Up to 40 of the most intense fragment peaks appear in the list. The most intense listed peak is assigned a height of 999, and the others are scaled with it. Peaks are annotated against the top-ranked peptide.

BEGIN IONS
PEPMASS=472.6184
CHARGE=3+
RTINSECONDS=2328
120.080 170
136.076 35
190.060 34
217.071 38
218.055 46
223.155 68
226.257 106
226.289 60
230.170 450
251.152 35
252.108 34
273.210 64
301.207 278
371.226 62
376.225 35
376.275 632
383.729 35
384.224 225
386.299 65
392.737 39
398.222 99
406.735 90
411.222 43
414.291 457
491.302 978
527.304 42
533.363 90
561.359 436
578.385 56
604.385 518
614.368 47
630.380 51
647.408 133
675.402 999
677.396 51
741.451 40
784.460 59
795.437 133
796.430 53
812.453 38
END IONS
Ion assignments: y1 +K(tmt) (376.275); y2 +D (491.302); y3 +I (604.385); y4 +H (741.451); y4^2 (371.226); b1 +(tmt)-A (301.207); b2 +L (414.291); b3 +F (561.359); b4 +N (675.402); b5 +H (812.453); b5^2 (406.735); b5-NH3 (795.437); b5-NH3^2 (398.222); a1 (273.210); a2 (386.299); a3 (533.363); a4 (647.408); a5 (784.460); internal HI-CO (223.155); internal HI (251.152); internal NH (252.108); imm F (120.080); intact tag (230.170)
Peptide matches:
* (tmt)-ALFNHIDK(tmt) [firm]
Modifications: a TMT 6/10/11-plex tag on the N-terminus and a TMT 6/10/11-plex tag on K8; Theoretical neutral mass: 1414.8338 Da; Precursor mass error: -0.3 ppm; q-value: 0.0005; Source protein: RNA polymerase II-associated protein 3 (RPAP3, Q9H6T3); Observed mass: 1414.833 Da

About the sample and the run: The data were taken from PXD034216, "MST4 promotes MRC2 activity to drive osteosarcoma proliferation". The sample was prepared from Homo sapiens. Experimental condition: strain: SaOS-2; material: osteosarcoma cells; tmt mix: MST4 overexpression and empty vector control, three replicates each. Proteins were proteolysed with trypsin. Precursors were fragmented using HCD; instrument: Orbitrap Fusion.